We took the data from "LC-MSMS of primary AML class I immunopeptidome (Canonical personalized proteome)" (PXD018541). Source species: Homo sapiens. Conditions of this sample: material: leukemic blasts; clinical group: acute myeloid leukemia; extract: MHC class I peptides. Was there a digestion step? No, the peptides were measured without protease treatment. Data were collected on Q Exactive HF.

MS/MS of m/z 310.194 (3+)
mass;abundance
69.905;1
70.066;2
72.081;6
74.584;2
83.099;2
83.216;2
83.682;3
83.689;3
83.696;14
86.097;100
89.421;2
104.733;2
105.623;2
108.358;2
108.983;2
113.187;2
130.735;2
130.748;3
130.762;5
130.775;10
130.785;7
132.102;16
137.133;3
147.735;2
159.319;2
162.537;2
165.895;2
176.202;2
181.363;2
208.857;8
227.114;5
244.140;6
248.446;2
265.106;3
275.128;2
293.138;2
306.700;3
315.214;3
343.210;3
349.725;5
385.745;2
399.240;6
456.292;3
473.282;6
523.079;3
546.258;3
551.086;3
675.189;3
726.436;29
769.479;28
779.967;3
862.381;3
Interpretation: SRVIRNAL [0.99]
Mods: none
Molecular formula: C39H73N15O11
Theoretical neutral mass: 927.5614 Da
Explained intensity: 55%
Bonds covered: 6 of 7
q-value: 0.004
Protein: Nck-associated protein 1-like (NCKAP1L, P55160)
Location: 763-770
Residues whose order the peaks leave open: S1-R2
Labelled peaks: 72.081 V immonium, 86.097 L/I immonium, 132.102 y_1, 227.114 b_2-NH3, 244.140 b_2, 306.700 b_5(2+), 315.214 a_3, 343.210 b_3, 399.240 b_7(2+), 456.292 b_4, 473.282 y_4, 726.436 b_6